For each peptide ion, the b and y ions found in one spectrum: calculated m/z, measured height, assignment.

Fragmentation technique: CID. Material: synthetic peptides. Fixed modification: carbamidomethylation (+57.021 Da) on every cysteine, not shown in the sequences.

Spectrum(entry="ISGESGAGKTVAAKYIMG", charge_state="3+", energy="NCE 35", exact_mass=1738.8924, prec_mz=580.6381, mz_array=np.array([201.123,207.080,258.145,306.165,320.164,377.202,387.187,394.201,426.736,444.725,474.219,477.260,483.227,494.259,529.777,531.241,541.307,565.296,602.278,605.337,611.322,629.344,633.847,659.299,677.363,682.359,710.875,741.885,753.396,767.417,770.395,787.394,813.911,832.937,852.465,888.442,953.512,987.511,1058.548,1081.607,1129.585,1138.629,1209.666]), intensity_array=np.array([87,42,11,8,17,43,52,26,35,80,135,55,43,302,170,93,138,259,45,20,92,70,105,58,256,196,69,102,544,752,1000,90,783,360,53,125,30,96,7,1,19,2,1]), label=["b2","y2","b3","y5²⁺","y3","y7²⁺","b4","b9²⁺","y8²⁺","b10²⁺","b5","y9²⁺","y4","b11²⁺","b12²⁺","b6","y10²⁺","b13²⁺","b7","y12²⁺","y5","b14²⁺","y13²⁺","b8","y14²⁺","y6","b15²⁺","y15²⁺","y7","b16²⁺","y16²⁺","b9","y17²⁺","b17²⁺","y8","b10","y9","b11","b12","y10","b13","y11","y12"])

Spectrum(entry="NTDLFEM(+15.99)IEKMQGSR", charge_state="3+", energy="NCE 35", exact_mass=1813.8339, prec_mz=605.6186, mz_array=np.array([175.119,216.098,224.119,262.151,319.172,331.125,418.208,444.209,447.231,548.268,591.277,612.789,619.292,684.812,686.323,706.366,720.320,742.865,748.842,777.352,800.379,820.868,835.409,850.903,867.355,948.493,980.439,1095.529,1109.482,1237.577]), intensity_array=np.array([6,74,2,10,18,30,2,44,23,89,56,96,9,24,251,7,11,327,15,31,1000,12,14,82,8,12,6,1,1,1]), label=["y1","b2","y4²⁺","y2","y3","b3","y7²⁺","b4","y4","y9²⁺","b5","y10²⁺","b10²⁺","b11²⁺","y11²⁺","y6","b6","y12²⁺","b12²⁺","b13²⁺","y13²⁺","b14²⁺","y7","y14²⁺","b7","y8","b8","y9","b9","b10"])

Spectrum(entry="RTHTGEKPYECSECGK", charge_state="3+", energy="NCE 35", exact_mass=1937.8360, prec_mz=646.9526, mz_array=np.array([204.134,247.107,248.635,258.156,277.146,341.667,364.165,395.215,405.714,435.160,454.241,493.208,496.263,516.692,535.773,553.284,565.218,580.240,600.294,629.266,680.309,682.327,693.787,722.298,740.270,788.346,810.422,841.351,868.362,869.313,891.875,896.872,907.474,1032.376,1070.538,1129.429,1199.580,1257.524]), intensity_array=np.array([31,11,5,31,17,46,221,63,240,14,88,36,36,26,202,104,848,138,223,375,102,691,3,36,364,355,1000,95,140,475,91,244,32,192,11,745,5,6]), label=["y2","y4²⁺","b4²⁺","b2","b5²⁺","b6²⁺","y3","b3","b7²⁺","y7²⁺","b8²⁺","y4","b4","y8²⁺","b9²⁺","b5","y9²⁺","y5","b10²⁺","y10²⁺","b11²⁺","b6","y11²⁺","y12²⁺","y6","b13²⁺","b7","y14²⁺","b14²⁺","y7","y15²⁺","b15²⁺","b8","y8","b9","y9","b10","y10"])

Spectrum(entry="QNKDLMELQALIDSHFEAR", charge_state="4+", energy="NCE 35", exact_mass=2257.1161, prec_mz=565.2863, mz_array=np.array([175.119,186.106,188.103,220.447,243.109,246.156,249.458,300.161,325.495,330.167,363.189,365.681,371.204,373.683,375.199,386.868,430.203,431.196,467.249,486.745,487.738,510.263,522.267,544.280,550.774,579.626,579.799,586.292,591.638,599.315,628.649,629.980,642.834,643.828,659.326,671.663,672.679,695.342,699.376,700.370,730.355,746.358,756.890,764.891,800.406,830.412,859.398,861.385,942.470,944.467,972.482,974.469,1006.991,1008.515,1042.510,1065.536,1087.553,1100.541,1158.590,1171.578,1284.662]), intensity_array=np.array([13,3,2,2,36,117,8,12,13,41,14,83,40,574,73,17,271,272,396,331,937,47,162,876,241,1000,1000,260,22,57,38,23,141,812,32,10,89,19,51,562,87,49,154,448,10,49,114,94,7,10,52,38,3,2,10,2,6,5,2,2,2]), label=["y1","b3²⁺","y3²⁺","y5³⁺","b2","y2","y6³⁺","b5²⁺","y8³⁺","y5²⁺","y9³⁺","b6²⁺","b3","y6²⁺","y3","y10³⁺","b7²⁺","y7²⁺","y12³⁺","b8²⁺","y8²⁺","y13³⁺","y4","y9²⁺","b9²⁺","b15³⁺","y10²⁺","b10²⁺","y15³⁺","b5","b16³⁺","y16³⁺","b11²⁺","y11²⁺","y5","b17³⁺","y17³⁺","b18³⁺","b12²⁺","y12²⁺","b6","y6","b13²⁺","y13²⁺","b14²⁺","y14²⁺","b7","y7","b16²⁺","y16²⁺","b8","y8","b17²⁺","y17²⁺","b18²⁺","y18²⁺","y9","b9","y10","b10","b11"])

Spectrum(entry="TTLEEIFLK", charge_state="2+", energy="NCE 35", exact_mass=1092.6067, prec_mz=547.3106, mz_array=np.array([203.103,260.197,316.187,325.200,407.265,445.229,446.263,496.787,520.349,574.272,649.392,687.356,778.435,834.424,891.519,947.508,992.566]), intensity_array=np.array([227,109,28,2,293,87,315,73,213,35,259,107,482,81,1000,66,21]), label=["b2","y2","b3","y5²⁺","y3","b4","y7²⁺","y8²⁺","y4","b5","y5","b6","y6","b7","y7","b8","y8"])

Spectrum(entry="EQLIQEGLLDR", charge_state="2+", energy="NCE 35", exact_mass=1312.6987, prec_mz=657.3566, mz_array=np.array([258.108,290.146,351.693,371.193,403.230,415.722,472.264,484.277,516.314,528.806,573.336,592.835,612.335,702.378,741.378,798.399,830.437,911.483,943.521,1024.567,1056.605,1139.594,1184.663]), intensity_array=np.array([55,116,1,69,238,10,27,60,61,76,365,11,28,402,42,10,1000,34,236,32,150,18,1]), label=["b2","y2","y6²⁺","b3","y3","y7²⁺","y8²⁺","b4","y4","y9²⁺","y5","y10²⁺","b5","y6","b6","b7","y7","b8","y8","b9","y9","b10","y10"])

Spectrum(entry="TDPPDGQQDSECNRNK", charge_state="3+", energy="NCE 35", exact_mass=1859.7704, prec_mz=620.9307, mz_array=np.array([209.132,217.082,314.135,346.169,410.690,417.257,454.206,526.214,531.300,575.749,583.236,668.289,691.330,711.294,725.802,774.329,822.855,839.353,857.840,907.405,954.380,1022.432,1170.455,1335.571]), intensity_array=np.array([1,59,8,1,1,1,17,6,4,9,13,28,1,1,18,199,1000,1,3,1,3,1,1,1]), label=["y3²⁺","b2","b3","y5²⁺","y6²⁺","y3","y7²⁺","b5","y4","y9²⁺","b6","y11²⁺","y5","b7","y12²⁺","y13²⁺","y14²⁺","b8","b15²⁺","y7","b9","y8","b11","y11"])

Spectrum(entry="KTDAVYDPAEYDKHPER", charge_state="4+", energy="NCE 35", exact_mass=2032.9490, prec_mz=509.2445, mz_array=np.array([173.092,175.119,201.111,208.611,230.150,258.145,261.137,269.640,304.162,315.491,333.688,339.676,345.177,358.505,382.184,391.201,397.190,401.214,414.535,416.214,445.716,452.877,472.733,481.235,499.568,507.232,515.282,537.254,538.273,540.255,545.756,563.934,572.773,577.606,602.276,621.299,627.288,666.368,678.813,684.801,748.849,760.344,781.395,793.373,809.878,817.378,845.397,865.905,890.425,902.910,930.426,944.458,953.434,961.463,1073.501,1090.505,1144.538,1368.595,1496.690]), intensity_array=np.array([3,11,34,3,18,6,2,88,6,8,141,9,16,7,10,10,21,95,7,104,61,144,88,35,24,1,237,224,128,21,31,46,98,36,30,1000,7,33,216,21,1,270,4,416,21,10,48,1,13,6,1,6,1,9,3,4,1,1,1]), label=["b3²⁺","y1","y3²⁺","b4²⁺","b2","b5²⁺","y6³⁺","y4²⁺","y2","y7³⁺","y5²⁺","b6²⁺","b3","y8³⁺","y9³⁺","y6²⁺","b7²⁺","y3","y10³⁺","b4","b8²⁺","y11³⁺","y7²⁺","b9²⁺","b13³⁺","y12³⁺","b5","y8²⁺","y4","y13³⁺","b10²⁺","y14³⁺","y9²⁺","b15³⁺","y15³⁺","y10²⁺","b11²⁺","y5","y11²⁺","b12²⁺","b13²⁺","y12²⁺","y6","b7","y13²⁺","b14²⁺","y14²⁺","b15²⁺","b8","y15²⁺","b16²⁺","y7","y16²⁺","b9","y8","b10","y9","b12","b13"])

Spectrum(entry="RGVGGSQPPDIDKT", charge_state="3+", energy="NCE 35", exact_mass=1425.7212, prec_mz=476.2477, mz_array=np.array([157.103,182.097,185.614,214.124,214.130,238.639,248.160,257.640,296.153,313.198,363.187,418.722,427.241,457.235,476.236,476.271,500.751,514.273,532.778,557.772,590.291,591.298,607.307,642.332,654.339,688.351,739.385,785.404,836.437,913.463,951.464,1000.495,1064.548,1179.575]), intensity_array=np.array([4,1,1,6,6,1,14,102,1,612,34,20,184,17,4,4,5,152,50,2,46,31,2,1000,97,234,2,754,1,2,2,1,3,4]), label=["b3²⁺","y3²⁺","b4²⁺","b5²⁺","b2","y4²⁺","y2","b6²⁺","y5²⁺","b3","y3","b9²⁺","b5","y8²⁺","b10²⁺","y4","y9²⁺","b6","b11²⁺","y11²⁺","b12²⁺","y5","y12²⁺","b7","b13²⁺","y6","b8","y7","b9","y8","b10","y9","b11","b12"])

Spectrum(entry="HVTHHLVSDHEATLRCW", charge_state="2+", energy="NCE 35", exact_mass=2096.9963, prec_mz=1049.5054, mz_array=np.array([338.182,365.128,456.246,475.241,521.229,536.753,582.289,594.267,612.300,634.313,637.783,646.810,687.317,725.384,732.853,735.361,789.395,806.398,812.388,824.453,867.445,880.918,911.485,931.442,935.440,947.460,980.976,1026.512,1072.499,1163.570,1187.526,1274.558,1292.613,1363.650,1373.627,1464.698,1486.711,1577.782,1623.770,1760.828,1861.876]), intensity_array=np.array([4,7,2,33,56,3,8,21,81,32,2,8,16,116,6,70,7,265,107,167,84,129,30,454,58,62,78,573,1000,32,104,336,136,54,256,7,207,35,195,54,40]), label=["b3","y2","b8²⁺","b4","y3","y8²⁺","b10²⁺","y9²⁺","b5","y4","y10²⁺","b11²⁺","y11²⁺","b6","b13²⁺","y5","b14²⁺","y6","y13²⁺","b7","b15²⁺","y14²⁺","b8","y15²⁺","y7","b16²⁺","y16²⁺","b9","y8","b10","y9","y10","b11","b12","y11","b13","y12","b14","y13","y14","y15"])

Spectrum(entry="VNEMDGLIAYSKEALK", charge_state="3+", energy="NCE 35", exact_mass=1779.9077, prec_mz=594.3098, mz_array=np.array([214.119,230.642,260.197,294.689,331.234,338.205,343.161,419.737,455.256,460.277,474.202,511.798,568.340,588.372,589.229,596.850,646.250,654.364,661.326,675.404,719.884,759.334,761.366,784.405,817.908,838.467,841.427,872.418,909.504,943.455,1022.588,1135.672,1192.694,1193.551]), intensity_array=np.array([52,1,1,1,8,6,38,11,32,8,12,36,30,48,3,6,7,456,7,16,349,11,7,1000,10,33,453,7,15,4,5,1,2,1]), label=["b2","y4²⁺","y2","y5²⁺","y3","y6²⁺","b3","y7²⁺","y8²⁺","y4","b4","y9²⁺","y10²⁺","y5","b5","y11²⁺","b6","y12²⁺","b12²⁺","y6","y13²⁺","b7","b14²⁺","y14²⁺","b15²⁺","y7","y15²⁺","b8","y8","b9","y9","y10","y11","b11"])